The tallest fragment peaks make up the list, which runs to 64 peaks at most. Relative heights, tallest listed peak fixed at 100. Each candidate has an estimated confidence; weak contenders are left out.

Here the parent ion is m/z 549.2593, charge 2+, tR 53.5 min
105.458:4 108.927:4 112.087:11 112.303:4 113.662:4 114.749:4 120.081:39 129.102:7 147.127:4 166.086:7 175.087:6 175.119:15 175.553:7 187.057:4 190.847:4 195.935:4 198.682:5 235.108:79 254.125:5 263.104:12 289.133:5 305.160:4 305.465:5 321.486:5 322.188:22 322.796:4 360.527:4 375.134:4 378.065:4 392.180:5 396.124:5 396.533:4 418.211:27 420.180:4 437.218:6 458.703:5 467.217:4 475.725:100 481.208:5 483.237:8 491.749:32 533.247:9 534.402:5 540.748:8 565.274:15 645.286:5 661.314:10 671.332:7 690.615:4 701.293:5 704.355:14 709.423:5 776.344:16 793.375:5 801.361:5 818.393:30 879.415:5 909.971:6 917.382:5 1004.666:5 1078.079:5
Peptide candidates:
1. DFNRQDRF	99%
PTMs: none; Calculated monoisotopic mass: 1096.5050 Da; Mass error: -0.9 ppm; Bonds covered: 6 of 7; Protein: Scaffold attachment factor B1 (SAFB, Q15424); Residues: 739-746; Protein's organism: Homo sapiens; Order taken from the database: N3-R4
Interpreted peaks: 112.09 R-NH3 immonium, 120.08 F immonium, 166.09 y1, 235.11 a2, 263.10 b2, 305.16 y2-NH3, 322.19 y2, 418.21 y6^2, 420.18 y3-NH3, 437.22 y3, 483.24 y7-NH3^2, 491.75 y7^2, 533.25 b4, 540.75 precursor-NH3^2, 565.27 y4, 661.31 b5, 704.36 y5-NH3, 776.34 b6, 818.39 y6-NH3

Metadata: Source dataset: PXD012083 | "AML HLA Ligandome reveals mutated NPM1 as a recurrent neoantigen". Origin (species): Homo sapiens. Experimental condition: material: peripheral blood mononuclear cells; clinical group: acute myeloid leukemia; extract: HLA-bound peptides (immunoprecipitation). Digestion enzyme: none used. Fragmentation used: HCD.